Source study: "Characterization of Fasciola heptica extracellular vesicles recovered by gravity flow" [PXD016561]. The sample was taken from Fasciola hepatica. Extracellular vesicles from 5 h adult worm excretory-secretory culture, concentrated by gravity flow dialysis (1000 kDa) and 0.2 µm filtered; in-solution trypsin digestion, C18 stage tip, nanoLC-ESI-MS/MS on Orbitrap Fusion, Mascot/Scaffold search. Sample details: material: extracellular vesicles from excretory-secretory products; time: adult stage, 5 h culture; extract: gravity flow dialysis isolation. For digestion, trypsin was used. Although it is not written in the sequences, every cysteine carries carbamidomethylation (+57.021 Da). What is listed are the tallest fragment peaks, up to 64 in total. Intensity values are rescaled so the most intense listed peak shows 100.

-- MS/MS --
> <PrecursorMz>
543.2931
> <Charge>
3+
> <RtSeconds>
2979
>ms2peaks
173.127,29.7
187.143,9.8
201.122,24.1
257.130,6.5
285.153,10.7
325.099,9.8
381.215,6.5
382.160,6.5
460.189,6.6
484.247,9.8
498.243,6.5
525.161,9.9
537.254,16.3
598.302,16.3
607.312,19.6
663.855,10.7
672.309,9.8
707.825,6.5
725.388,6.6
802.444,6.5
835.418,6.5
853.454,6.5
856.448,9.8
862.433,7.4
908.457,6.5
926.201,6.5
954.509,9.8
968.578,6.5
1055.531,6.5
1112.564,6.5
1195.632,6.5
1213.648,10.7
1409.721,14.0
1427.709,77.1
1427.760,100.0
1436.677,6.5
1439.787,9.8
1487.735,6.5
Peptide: TVTLTGTTQQIEHAK
Assignment confidence: very strong
Modifications: none
Formula: C69H118N20O25
Calculated monoisotopic mass: 1626.8577 Da
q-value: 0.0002
From protein: Far upstream element-binding protein 2 (D915_009464, A0A4E0R390)
Species: Fasciola hepatica
Observed mass: 1626.857 Da
Identified fragments: 173.127 (a2), 201.122 (b2), 484.247 (y4), 598.302 (y11-H2O(2+)), 607.312 (y11(2+)), 663.855 (y12(2+)), 725.388 (y6), 853.454 (y7), 954.509 (y8), 1055.531 (y9), 1112.564 (y10), 1409.721 (y13-H2O), 1427.760 (y13)